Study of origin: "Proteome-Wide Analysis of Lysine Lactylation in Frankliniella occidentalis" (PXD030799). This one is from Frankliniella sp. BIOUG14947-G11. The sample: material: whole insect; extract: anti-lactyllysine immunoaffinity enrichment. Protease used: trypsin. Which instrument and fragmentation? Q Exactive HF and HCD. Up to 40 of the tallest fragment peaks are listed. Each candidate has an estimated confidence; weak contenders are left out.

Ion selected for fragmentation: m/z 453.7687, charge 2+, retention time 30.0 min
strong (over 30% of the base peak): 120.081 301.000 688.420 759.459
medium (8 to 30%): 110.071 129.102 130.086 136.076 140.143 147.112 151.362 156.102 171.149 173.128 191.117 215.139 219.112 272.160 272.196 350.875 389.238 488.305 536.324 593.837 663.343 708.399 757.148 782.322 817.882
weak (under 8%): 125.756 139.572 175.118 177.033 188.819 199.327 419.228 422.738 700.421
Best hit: FAK(+72.02)VIEK
Est. probability: 90%
Modifications: lactylation on K3
Chemical formula: C43H71N9O12
Calculated monoisotopic mass: 905.5222 Da
Error: +0.7 ppm
Matched intensity: 48%
Backbone bonds with an ion: 5 of 6
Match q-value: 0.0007
Observed mass: 905.523 Da
Peak assignments: F immonium (120.081), y_6 (759.459), y_5 (688.420), y_1 (147.112), a_2 (191.117), y_3 (389.238), b_2 (219.112), y_1-NH3 (130.086), y_1-H2O (129.102), y_4 (488.305), internal AK(+72.02) (272.160), b_3 (419.228)